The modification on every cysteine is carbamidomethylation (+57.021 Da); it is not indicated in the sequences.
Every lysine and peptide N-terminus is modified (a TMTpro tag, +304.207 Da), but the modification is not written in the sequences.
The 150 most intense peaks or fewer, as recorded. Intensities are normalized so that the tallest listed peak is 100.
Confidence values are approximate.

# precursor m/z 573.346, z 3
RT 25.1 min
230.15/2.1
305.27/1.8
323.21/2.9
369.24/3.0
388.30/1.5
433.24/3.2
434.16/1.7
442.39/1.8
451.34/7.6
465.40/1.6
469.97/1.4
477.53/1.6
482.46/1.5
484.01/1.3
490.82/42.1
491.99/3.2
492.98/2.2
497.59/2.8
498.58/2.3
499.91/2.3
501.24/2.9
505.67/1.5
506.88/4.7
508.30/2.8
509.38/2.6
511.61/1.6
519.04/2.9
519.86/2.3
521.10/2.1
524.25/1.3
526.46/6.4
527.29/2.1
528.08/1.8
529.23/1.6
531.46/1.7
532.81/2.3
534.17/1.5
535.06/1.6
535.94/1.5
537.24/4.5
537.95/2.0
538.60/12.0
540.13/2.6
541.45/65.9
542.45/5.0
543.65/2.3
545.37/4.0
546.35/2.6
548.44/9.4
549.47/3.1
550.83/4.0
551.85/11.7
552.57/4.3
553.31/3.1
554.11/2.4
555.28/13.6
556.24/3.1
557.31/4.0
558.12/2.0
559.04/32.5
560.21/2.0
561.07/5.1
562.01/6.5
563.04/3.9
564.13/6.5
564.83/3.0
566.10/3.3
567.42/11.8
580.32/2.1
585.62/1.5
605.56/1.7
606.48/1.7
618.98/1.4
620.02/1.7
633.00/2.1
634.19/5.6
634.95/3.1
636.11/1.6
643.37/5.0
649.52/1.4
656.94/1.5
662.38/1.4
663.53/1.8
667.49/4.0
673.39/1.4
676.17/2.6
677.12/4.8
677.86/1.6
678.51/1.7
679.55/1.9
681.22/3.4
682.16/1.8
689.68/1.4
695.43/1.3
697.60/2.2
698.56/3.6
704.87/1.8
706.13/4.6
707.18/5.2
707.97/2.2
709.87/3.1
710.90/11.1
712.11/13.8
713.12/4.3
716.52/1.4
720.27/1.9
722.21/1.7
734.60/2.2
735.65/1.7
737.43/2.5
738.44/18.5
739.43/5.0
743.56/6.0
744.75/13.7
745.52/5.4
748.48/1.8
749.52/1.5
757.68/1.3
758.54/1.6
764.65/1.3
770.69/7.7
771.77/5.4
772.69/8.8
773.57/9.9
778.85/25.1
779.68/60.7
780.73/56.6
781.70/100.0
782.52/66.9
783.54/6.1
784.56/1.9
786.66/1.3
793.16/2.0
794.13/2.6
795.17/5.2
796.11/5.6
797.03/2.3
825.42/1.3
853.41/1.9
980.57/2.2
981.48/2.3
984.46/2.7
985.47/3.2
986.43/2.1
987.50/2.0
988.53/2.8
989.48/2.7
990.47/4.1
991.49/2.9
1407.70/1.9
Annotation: 451.34 y1 +K, 580.32 y2 +E, 667.49 y3 +S, 738.44 y4 +A, 981.48 y6 +QD, 737.43 b1 +K, 980.57 b3 +QD, 490.82 b3++, 526.46 b4++ +A, 567.42 parent-H2O+++, 739.43 y4 13C
Best candidate: KQDASEK (prob. 90%)
Mods: only the fixed ones; Share of listed intensity explained: 11%; Cleavages seen: 5 of 6; Protein: Bromodomain-containing protein 8 (BRD8, Q9H0E9); Observed mass: 1717.016 Da

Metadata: Sample organism: Homo sapiens. Experimental condition: material: retina (macular punch inferior to fovea); mixed in multiplex: post-mortem interval 12 h and 18 h, 7 donors; fraction: high pH fraction 23% acetonitrile. Protease used: trypsin. Acquired on Orbitrap Eclipse with CID. MS2 resolution: low (0.5 m/z tolerance).